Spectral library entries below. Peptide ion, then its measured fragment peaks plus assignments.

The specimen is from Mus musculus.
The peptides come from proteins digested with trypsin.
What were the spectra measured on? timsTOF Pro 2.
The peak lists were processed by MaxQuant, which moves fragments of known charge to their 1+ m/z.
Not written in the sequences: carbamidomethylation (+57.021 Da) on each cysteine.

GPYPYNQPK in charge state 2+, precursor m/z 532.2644
244.16 ... 9 y2+
249.12 ... 1
355.20 ... 1 y3-NH3+
375.17 ... 1
392.19 ... 1
409.23 ... 1
440.26 ... 1
440.28 ... 3
469.24 ... 1 y4-NH3+
482.74 ... 1
486.19 ... 1
486.26 ... 1 y4+
490.26 ... 1
503.22 ... 5 internal PYNQ
536.33 ... 1
541.75 ... 2
589.33 ... 2
594.34 ... 2
610.37 ... 3
615.37 ... 1
620.35 ... 9
638.36 ... 17
642.34 ... 2
649.33 ... 7 y5+
659.35 ... 3
660.33 ... 1
666.29 ... 1
716.37 ... 1
717.38 ... 1
717.40 ... 2
729.36 ... 1 y6-NH3+
742.38 ... 3
746.38 ... 56 y6+
774.41 ... 1
789.46 ... 1
803.40 ... 3
806.38 ... 5
806.49 ... 24
807.44 ... 1
830.45 ... 3
834.48 ... 45
857.44 ... 3
857.45 ... 2
867.42 ... 1
889.51 ... 2
909.44 ... 6 y7+
935.43 ... 2
966.52 ... 2
1000.48 ... 1
1006.50 ... 1 y8+
1016.59 ... 1
1018.48 ... 2
1033.62 ... 2
1044.56 ... 2
1059.61 ... 18
1060.51 ... 2
1073.55 ... 9
1077.58 ... 18
1077.64 ... 100
1080.58 ... 4
Assignment confidence: secure, 99%

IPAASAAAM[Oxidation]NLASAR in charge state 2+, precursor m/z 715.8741
327.20 ... 1
333.19 ... 2 y3+
353.22 ... 2 b4+
422.23 ... 1 b5-H2O+
429.19 ... 3
440.25 ... 2 b5+
469.24 ... 2
493.28 ... 2 b6-H2O+
503.31 ... 1
511.29 ... 3 b6+
517.25 ... 2
535.30 ... 1
557.25 ... 2
602.82 ... 1
631.35 ... 1 y6+
671.35 ... 1
721.91 ... 2
768.39 ... 1
776.42 ... 3
778.39 ... 2 y7+
849.42 ... 7 y8+
852.41 ... 1
889.49 ... 5
909.43 ... 3
920.46 ... 6 y9+
953.47 ... 2
953.48 ... 1
991.50 ... 3 y10+
1017.56 ... 3
1078.53 ... 5 y11+
1090.51 ... 2
1113.52 ... 1
1149.58 ... 1 y12+
1162.65 ... 3
1173.64 ... 4
1188.62 ... 1
1191.66 ... 1
1203.64 ... 3
1220.60 ... 1 y13+
1220.61 ... 1
1222.61 ... 2
1253.66 ... 2 y14-CH4SO+
1269.60 ... 1
1299.65 ... 3 y14-H2O+
1317.65 ... 32 y14+
1331.69 ... 2
1366.74 ... 10
1412.72 ... 6
1427.76 ... 22
1430.73 ... 100 prec+
1434.75 ... 80
1439.72 ... 7
1443.78 ... 7
1445.74 ... 32
Assignment confidence: secure, 99%